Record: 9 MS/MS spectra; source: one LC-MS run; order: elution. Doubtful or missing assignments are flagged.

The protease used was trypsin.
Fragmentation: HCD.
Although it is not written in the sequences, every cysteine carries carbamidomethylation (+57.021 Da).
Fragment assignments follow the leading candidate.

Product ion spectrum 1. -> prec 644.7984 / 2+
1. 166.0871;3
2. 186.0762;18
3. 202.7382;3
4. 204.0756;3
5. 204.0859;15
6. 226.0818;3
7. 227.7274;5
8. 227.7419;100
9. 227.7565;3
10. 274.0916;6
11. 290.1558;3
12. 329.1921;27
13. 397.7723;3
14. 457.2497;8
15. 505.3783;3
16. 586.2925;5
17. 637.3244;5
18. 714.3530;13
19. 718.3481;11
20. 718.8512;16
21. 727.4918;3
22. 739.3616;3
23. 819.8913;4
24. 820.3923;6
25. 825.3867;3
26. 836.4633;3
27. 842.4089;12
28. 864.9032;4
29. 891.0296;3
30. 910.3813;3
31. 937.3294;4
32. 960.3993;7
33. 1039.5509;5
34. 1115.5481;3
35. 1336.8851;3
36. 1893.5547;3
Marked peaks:
| m/z | ion |
|---|---|
| 329.1921 | y3 |
| 457.2497 | y4 |
| 586.2925 | y5 |
| 714.3530 | y6 |
| 825.3867 | y7-NH3 |
| 842.4089 | y7 |
| 960.3993 | b9 |
Likeliest peptide: SSSGQQQEQPGR
Confidence: 0.90
Cleavages seen: 5 of 11 | Observed mass: 1287.582 Da | Residues the ladder does not order: S1-Q5, P10-R12

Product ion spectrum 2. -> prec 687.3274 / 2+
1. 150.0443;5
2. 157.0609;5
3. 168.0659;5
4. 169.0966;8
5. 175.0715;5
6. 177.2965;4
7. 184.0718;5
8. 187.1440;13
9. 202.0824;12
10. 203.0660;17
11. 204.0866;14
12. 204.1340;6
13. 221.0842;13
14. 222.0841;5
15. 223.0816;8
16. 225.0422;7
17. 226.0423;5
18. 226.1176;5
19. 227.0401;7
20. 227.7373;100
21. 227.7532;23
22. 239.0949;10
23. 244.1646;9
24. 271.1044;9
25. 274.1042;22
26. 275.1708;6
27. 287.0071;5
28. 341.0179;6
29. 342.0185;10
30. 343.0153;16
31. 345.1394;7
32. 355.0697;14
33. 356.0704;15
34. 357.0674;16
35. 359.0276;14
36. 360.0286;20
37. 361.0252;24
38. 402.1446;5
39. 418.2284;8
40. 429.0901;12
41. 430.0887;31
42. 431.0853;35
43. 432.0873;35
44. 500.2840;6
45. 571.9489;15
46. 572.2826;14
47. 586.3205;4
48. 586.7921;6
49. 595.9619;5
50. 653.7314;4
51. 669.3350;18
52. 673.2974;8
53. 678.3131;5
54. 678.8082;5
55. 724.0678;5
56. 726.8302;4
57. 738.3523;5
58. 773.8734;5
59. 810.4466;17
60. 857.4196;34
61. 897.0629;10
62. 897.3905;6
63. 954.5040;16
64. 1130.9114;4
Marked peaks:
| m/z | ion |
|---|---|
| 184.0718 | b2-H2O |
| 202.0824 | b2 |
| 244.1646 | y2 |
| 271.1044 | b3-H2O |
| 402.1446 | b4-H2O |
| 500.2840 | y4 |
| 586.7921 | y11++ |
| 678.8082 | precursor-NH3++ |
| 810.4466 | y7 |
| 954.5040 | y9 |
Likeliest peptide: NSSMGSPVNQQPK
Confidence: 0.90
Cleavages seen: 5 of 12 | Observed mass: 1372.640 Da | Residues the ladder does not order: N1-S2, S3-M4, G5-S6, P7-N9, P12-K13

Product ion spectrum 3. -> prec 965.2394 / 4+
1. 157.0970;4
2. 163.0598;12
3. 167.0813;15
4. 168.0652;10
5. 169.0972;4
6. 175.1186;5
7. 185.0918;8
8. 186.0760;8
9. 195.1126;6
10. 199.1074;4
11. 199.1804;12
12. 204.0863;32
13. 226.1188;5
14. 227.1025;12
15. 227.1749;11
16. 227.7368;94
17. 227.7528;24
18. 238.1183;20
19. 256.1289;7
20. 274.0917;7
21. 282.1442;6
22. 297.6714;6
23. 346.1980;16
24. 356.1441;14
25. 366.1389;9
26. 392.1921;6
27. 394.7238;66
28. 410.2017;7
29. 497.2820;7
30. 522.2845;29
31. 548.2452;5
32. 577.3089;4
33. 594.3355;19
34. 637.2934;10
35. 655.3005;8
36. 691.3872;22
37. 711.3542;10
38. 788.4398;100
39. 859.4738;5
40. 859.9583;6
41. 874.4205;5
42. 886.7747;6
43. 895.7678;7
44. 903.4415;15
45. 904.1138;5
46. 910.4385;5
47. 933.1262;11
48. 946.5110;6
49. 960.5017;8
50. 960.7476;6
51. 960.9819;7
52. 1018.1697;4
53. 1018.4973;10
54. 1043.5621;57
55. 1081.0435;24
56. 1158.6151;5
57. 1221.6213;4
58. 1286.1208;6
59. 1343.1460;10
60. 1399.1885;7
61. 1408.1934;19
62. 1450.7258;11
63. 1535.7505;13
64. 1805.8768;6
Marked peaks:
| m/z | ion |
|---|---|
| 157.0970 | internal PS-CO |
| 167.0813 | internal PS-H2O |
| 169.0972 | internal AP |
| 175.1186 | y1 |
| 185.0918 | internal PS |
| 195.1126 | internal PP |
| 199.1074 | internal EP-CO |
| 199.1804 | a2 |
| 226.1188 | internal PQ |
| 227.1025 | internal EP |
| 227.1749 | b2 |
| 238.1183 | internal SAP-H2O |
| 256.1289 | internal SAP |
| 282.1442 | internal PPS |
| 297.6714 | y5++ |
| 346.1980 | y6++ |
| 356.1441 | internal EPE |
| 394.7238 | y7++ |
| 410.2017 | internal PPSQ |
| 497.2820 | y4 |
| 522.2845 | y10++ |
| 577.3089 | y5-NH3 |
| 594.3355 | y5 |
| 691.3872 | y6 |
| 711.3542 | b6 |
| 788.4398 | y7 |
| 859.4738 | y8 |
| 946.5110 | y9 |
| 960.5017 | b9-H2O |
| 960.9819 | precursor-NH3++++ |
| 1043.5621 | y10 |
| 1081.0435 | b19++ |
| 1221.6213 | b22++ |
| 1399.1885 | b26-H2O++ |
| 1408.1934 | b26++ |
| 1535.7505 | b29++ |
Likeliest peptide: LLEPEEPGLSRPPLPQDYEPPSQSSAPSAPPPPPQR
Confidence: 0.90
Cleavages seen: 12 of 35 | Observed mass: 3856.928 Da | Residues the ladder does not order: E3-E6, P7-E19, P20-S22, Q23-A26, P33-Q35

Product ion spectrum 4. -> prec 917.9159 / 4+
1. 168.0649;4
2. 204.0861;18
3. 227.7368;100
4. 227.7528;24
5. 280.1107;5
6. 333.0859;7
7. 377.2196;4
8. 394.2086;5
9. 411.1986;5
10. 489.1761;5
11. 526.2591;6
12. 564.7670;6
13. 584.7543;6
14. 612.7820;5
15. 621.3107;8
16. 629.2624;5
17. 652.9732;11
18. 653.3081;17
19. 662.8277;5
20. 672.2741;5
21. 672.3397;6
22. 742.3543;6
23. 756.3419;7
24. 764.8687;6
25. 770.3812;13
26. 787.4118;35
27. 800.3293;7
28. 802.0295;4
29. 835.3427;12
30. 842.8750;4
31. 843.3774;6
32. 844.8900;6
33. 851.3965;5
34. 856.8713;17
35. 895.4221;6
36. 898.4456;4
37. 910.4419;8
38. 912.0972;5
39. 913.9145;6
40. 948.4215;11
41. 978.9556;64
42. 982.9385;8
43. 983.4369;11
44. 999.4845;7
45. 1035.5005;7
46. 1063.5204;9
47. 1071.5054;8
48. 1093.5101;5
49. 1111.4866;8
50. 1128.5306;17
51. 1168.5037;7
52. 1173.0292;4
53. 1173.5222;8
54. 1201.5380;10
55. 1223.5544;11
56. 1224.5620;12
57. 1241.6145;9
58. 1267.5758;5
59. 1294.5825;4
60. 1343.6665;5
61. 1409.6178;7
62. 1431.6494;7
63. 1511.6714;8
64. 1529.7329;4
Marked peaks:
| m/z | ion |
|---|---|
| 333.0859 | internal GCD |
| 526.2591 | internal PASGNV |
| 584.7543 | b10++ |
| 652.9732 | y18+++ |
| 653.3081 | y18+++ 13C |
| 672.2741 | b6 |
| 770.3812 | y6 |
| 800.3293 | b14++ |
| 835.3427 | b7 |
| 842.8750 | y15-NH3++ |
| 843.3774 | y15-NH3++ 13C |
| 851.3965 | y15++ |
| 856.8713 | b15++ |
| 948.4215 | b8 |
| 978.9556 | y18++ |
| 1035.5005 | y19++ |
| 1071.5054 | y9 |
| 1111.4866 | b9 |
| 1168.5037 | b10 |
| 1173.0292 | y21++ |
| 1173.5222 | y21++ 13C |
| 1201.5380 | y22++ |
| 1267.5758 | b11 |
| 1431.6494 | y12 |
Likeliest peptide: SSCHSLYLYGVGCDLPASGNVTQMSVDHEESLR
Confidence: 0.90
Cleavages seen: 13 of 32 | Observed mass: 3667.634 Da | Residues the ladder does not order: S1-L6, C13-D14, P16-S18, G19-V21, T22-M24, S25-D27, H28-R33
Looks chimeric with: AYHEQLSVAEITNACFEPANQMVK, 3+, precursor 917.43. Ions: y3 377.2196, b5 629.2624, b6 742.3543, y7 787.4118, b9 999.4845, y9 1063.5204, b10 1128.5306, y10 1223.5544, b11 1241.6145, y11 1294.5825

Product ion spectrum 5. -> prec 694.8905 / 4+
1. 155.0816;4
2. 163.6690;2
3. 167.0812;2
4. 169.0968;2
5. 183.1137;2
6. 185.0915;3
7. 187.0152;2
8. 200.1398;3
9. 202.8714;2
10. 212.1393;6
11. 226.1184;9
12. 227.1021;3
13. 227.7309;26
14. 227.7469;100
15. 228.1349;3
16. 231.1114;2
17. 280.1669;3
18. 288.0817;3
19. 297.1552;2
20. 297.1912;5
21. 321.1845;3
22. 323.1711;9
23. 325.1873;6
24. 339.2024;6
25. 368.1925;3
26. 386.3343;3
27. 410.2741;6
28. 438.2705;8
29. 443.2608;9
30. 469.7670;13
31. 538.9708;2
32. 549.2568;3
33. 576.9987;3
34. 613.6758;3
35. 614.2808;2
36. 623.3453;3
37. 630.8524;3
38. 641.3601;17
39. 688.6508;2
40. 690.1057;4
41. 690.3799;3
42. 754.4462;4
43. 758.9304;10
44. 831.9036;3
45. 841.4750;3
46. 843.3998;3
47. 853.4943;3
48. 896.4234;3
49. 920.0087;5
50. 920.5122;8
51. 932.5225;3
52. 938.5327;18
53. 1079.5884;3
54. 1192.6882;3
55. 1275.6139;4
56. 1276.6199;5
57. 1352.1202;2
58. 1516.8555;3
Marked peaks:
| m/z | ion |
|---|---|
| 155.0816 | b2 |
| 226.1184 | b3 |
| 297.1552 | internal PQA |
| 297.1912 | a4 |
| 321.1845 | y6++ |
| 323.1711 | internal PPQ |
| 325.1873 | b4 |
| 368.1925 | internal PQAA |
| 410.2741 | a5 |
| 438.2705 | b5 |
| 443.2608 | y4 |
| 469.7670 | y9++ |
| 623.3453 | y6-H2O |
| 630.8524 | y12++ |
| 641.3601 | y6 |
| 754.4462 | y7 |
| 758.9304 | b15++ |
| 841.4750 | y8 |
| 920.0087 | b18++ |
| 920.5122 | y9-H2O |
| 938.5327 | y9 |
| 1516.8555 | b15 |
Likeliest peptide: GPAVLPEPLKPQAAFPPQPSLPTPAQK
Confidence: 0.90
Cleavages seen: 10 of 26 | Observed mass: 2775.533 Da | Residues the ladder does not order: G1-P2, P6-F15, P16-Q18, P22-T23, P24-K27

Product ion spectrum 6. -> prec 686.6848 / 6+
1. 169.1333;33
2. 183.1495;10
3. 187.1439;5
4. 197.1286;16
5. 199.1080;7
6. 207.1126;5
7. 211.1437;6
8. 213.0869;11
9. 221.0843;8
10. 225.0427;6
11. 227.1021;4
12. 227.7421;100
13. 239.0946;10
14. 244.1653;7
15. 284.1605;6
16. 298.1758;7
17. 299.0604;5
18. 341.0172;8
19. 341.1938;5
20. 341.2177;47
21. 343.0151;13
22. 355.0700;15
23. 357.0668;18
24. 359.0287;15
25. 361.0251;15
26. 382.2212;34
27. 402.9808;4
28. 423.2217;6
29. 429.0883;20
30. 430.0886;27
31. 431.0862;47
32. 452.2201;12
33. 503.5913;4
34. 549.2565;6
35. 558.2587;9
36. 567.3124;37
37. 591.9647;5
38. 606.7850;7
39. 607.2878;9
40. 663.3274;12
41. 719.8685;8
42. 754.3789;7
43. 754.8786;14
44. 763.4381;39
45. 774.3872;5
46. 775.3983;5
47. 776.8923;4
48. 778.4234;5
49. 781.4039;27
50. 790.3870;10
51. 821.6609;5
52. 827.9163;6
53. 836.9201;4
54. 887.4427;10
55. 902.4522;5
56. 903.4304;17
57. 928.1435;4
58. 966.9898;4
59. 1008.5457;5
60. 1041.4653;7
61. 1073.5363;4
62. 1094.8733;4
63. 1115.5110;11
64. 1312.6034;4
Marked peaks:
| m/z | ion |
|---|---|
| 244.1653 | y2 |
| 284.1605 | y5++ |
| 298.1758 | internal TPV |
| 341.1938 | internal SRP |
| 341.2177 | y3 |
| 382.2212 | y7++ |
| 423.2217 | internal PVEP |
| 452.2201 | b9++ |
| 549.2565 | b11-H2O++ |
| 558.2587 | b11++ |
| 567.3124 | y5 |
| 606.7850 | b12++ |
| 607.2878 | b12++ 13C |
| 663.3274 | b13++ |
| 719.8685 | b14++ |
| 754.3789 | b15-H2O++ |
| 754.8786 | b15-NH3++ |
| 763.4381 | y7 |
| 774.3872 | b8 |
| 781.4039 | y23+++ |
| 827.9163 | b16-H2O++ |
| 836.9201 | b16++ |
| 887.4427 | b17++ |
| 902.4522 | y18++ |
| 903.4304 | b9 |
| 1073.5363 | y21++ |
| 1115.5110 | b11 |
Likeliest peptide: APSHQGPVEPDPILSFTPVTLQSRPEPSSGDGAPVPEPPK
Confidence: 0.90
Cleavages seen: 14 of 39 | Observed mass: 4114.065 Da | Residues the ladder does not order: A1-V8, P10-D11, S15-F16, P18-V19, T20-Q22, S23-A33, P34-V35, P36-E37, P39-K40

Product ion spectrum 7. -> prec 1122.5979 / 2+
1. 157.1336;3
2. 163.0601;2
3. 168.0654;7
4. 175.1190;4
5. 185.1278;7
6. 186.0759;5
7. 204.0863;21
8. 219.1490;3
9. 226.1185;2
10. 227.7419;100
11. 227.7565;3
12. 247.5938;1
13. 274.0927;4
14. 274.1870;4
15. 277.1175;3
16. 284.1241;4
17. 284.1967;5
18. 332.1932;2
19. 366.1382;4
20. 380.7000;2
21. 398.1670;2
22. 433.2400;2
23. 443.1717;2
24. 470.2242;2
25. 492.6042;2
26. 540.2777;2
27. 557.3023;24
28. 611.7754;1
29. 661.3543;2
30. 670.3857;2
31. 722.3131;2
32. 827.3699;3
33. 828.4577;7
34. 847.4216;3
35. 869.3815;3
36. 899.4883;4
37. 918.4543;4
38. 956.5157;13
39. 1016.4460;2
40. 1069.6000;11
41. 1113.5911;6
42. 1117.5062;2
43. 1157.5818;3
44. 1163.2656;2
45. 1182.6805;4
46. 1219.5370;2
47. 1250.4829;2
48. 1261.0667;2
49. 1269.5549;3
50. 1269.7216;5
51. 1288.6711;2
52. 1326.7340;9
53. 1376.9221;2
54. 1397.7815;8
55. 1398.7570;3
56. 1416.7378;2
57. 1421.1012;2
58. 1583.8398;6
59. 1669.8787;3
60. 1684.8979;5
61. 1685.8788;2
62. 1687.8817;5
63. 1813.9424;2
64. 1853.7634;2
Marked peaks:
| m/z | ion |
|---|---|
| 157.1336 | a2 |
| 175.1190 | y1 |
| 185.1278 | b2 |
| 274.1870 | y2 |
| 277.1175 | internal FE |
| 284.1241 | internal PGE |
| 284.1967 | b3 |
| 540.2777 | y5-NH3 |
| 557.3023 | y5 |
| 661.3543 | b6 |
| 670.3857 | y6 |
| 828.4577 | y8 |
| 847.4216 | b8 |
| 899.4883 | y9 |
| 918.4543 | b9 |
| 956.5157 | y10 |
| 1069.6000 | y11 |
| 1113.5911 | precursor-H2O++ |
| 1157.5818 | b12-H2O |
| 1182.6805 | y12 |
| 1269.7216 | y13 |
| 1288.6711 | b13 |
| 1326.7340 | y14 |
| 1397.7815 | y15 |
| 1416.7378 | b15 |
| 1583.8398 | y17 |
| 1669.8787 | b18-H2O |
| 1684.8979 | y18 |
| 1687.8817 | b18 |
| 1813.9424 | y19 |
Likeliest peptide: AIVFETGEAGSILGAGTLPGEVR
Confidence: 0.99
Cleavages seen: 17 of 22 | Observed mass: 2243.181 Da | Residues the ladder does not order: A1-I2, G7-E8, G16-T17, P19-E21

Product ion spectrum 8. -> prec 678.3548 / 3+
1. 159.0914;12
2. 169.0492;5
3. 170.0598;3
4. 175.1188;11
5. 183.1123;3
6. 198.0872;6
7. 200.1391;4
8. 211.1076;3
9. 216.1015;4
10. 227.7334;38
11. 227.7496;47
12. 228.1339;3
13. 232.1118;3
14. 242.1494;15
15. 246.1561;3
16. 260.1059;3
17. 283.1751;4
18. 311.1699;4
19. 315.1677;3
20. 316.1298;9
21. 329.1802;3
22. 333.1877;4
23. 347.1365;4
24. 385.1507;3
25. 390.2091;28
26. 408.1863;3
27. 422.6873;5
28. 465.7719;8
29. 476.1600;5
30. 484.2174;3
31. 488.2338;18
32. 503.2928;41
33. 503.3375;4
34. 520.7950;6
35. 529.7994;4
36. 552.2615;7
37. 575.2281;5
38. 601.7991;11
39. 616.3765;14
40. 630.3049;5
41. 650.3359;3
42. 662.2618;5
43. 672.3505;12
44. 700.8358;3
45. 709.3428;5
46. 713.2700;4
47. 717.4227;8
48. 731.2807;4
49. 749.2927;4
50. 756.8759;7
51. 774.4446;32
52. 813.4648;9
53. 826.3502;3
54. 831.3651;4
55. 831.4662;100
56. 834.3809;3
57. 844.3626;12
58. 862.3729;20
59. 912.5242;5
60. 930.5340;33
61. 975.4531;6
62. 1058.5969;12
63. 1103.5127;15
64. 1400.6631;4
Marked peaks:
| m/z | ion |
|---|---|
| 159.0914 | immonium W |
| 175.1188 | y1 |
| 200.1391 | internal QV-CO |
| 228.1339 | internal QV |
| 232.1118 | internal CV-CO |
| 242.1494 | internal LQ |
| 246.1561 | y2 |
| 260.1059 | internal CV |
| 315.1677 | internal VGGT |
| 316.1298 | b2 |
| 329.1802 | internal GGTI |
| 333.1877 | y3 |
| 347.1365 | internal CVS |
| 390.2091 | y4 |
| 465.7719 | y10++ |
| 476.1600 | b3 |
| 503.2928 | y5 |
| 520.7950 | y11-H2O++ |
| 529.7994 | y11++ |
| 575.2281 | b4 |
| 616.3765 | y6 |
| 662.2618 | b5 |
| 672.3505 | precursor-H2O+++ |
| 717.4227 | y7 |
| 731.2807 | b6-H2O |
| 749.2927 | b6 |
| 774.4446 | y8 |
| 813.4648 | y9-H2O |
| 831.4662 | y9 |
| 834.3809 | a7 |
| 844.3626 | b7-H2O |
| 862.3729 | b7 |
| 912.5242 | y10-H2O |
| 930.5340 | y10 |
| 975.4531 | b8 |
| 1058.5969 | y11 |
| 1103.5127 | b9 |
| 1400.6631 | b13-NH3 |
Likeliest peptide: WECVSSILQVGGTIIGSAR
Confidence: 0.99
Cleavages seen: 17 of 18 | Observed mass: 2032.043 Da | Residues the ladder does not order: W1-E2

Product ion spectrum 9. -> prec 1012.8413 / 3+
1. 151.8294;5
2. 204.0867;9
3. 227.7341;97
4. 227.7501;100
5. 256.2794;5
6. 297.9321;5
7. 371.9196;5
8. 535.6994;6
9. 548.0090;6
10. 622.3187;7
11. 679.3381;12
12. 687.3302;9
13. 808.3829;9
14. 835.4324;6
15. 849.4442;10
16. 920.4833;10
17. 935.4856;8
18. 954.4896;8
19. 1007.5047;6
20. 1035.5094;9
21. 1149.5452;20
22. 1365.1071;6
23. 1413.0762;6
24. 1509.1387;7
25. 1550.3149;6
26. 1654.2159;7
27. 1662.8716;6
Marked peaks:
| m/z | ion |
|---|---|
| 622.3187 | y6 |
| 679.3381 | y7 |
| 687.3302 | b7 |
| 808.3829 | y8 |
| 954.4896 | b10 |
| 1035.5094 | y11 |
| 1149.5452 | y12 |
Likeliest peptide: SPSQSSLPAVVVETFSATVNGAVEGSTTTGR
Confidence: 0.60
Observed mass: 3035.502 Da